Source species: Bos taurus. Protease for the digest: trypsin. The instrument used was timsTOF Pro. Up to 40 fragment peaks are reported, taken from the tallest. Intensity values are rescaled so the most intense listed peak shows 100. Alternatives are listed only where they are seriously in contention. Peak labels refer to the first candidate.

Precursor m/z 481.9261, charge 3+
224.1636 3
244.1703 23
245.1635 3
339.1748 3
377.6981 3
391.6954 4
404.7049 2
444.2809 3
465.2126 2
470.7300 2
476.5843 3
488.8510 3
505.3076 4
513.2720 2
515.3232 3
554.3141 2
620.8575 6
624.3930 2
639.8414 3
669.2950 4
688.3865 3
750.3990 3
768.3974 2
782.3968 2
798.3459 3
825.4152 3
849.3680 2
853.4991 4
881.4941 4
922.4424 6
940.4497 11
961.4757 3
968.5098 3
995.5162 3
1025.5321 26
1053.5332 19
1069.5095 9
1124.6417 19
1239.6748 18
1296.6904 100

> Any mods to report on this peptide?
The answer is no.

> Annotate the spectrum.
244.17 y2; 444.28 y4; 515.32 y5; 853.50 y8; 505.31 y9++; 1124.64 y10; 1239.67 y11; 1296.69 y12; 554.31 y10-NH3++; 639.84 y12-H2O++; 798.35 b7-H2O; 1069.51 b10-H2O

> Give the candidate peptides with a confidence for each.
FGDDRPQLASIPK (0.99)

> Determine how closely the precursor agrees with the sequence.
The calculated m/z is 481.9245, so the error is +3.2 ppm.